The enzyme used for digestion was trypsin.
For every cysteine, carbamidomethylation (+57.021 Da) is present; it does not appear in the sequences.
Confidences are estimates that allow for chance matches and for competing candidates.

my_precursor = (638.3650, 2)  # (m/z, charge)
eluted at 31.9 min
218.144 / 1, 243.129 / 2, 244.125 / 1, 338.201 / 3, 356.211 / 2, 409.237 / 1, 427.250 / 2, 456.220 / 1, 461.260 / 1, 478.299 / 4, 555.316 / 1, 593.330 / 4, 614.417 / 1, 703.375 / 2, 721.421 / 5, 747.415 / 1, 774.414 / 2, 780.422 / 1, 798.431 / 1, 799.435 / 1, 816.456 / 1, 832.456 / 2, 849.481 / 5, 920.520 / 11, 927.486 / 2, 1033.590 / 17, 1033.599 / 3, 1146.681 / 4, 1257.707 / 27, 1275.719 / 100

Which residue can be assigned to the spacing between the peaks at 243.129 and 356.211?
A residue mass of 113.084, that of leucine or isoleucine (L/I), matches the observed gap of 113.082.

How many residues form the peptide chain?
11 amino acid residues.

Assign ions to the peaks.
243.129: b2 | 338.201: b3-H2O | 356.211: b3 | 409.237: b4-H2O | 427.250: b4 | 478.299: y4 | 555.316: b5 | 593.330: y5 | 721.421: y6 | 780.422: b7-H2O | 798.431: b7 | 832.456: y7-NH3 | 849.481: y7 | 920.520: y8 | 927.486: b8-H2O | 1033.599: y9 | 1146.681: y10 | 1275.719: precursor

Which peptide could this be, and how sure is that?
#1 EILAQKDFLAK (confident, 99%)

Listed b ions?
b2, b3, b4, b5 and b7.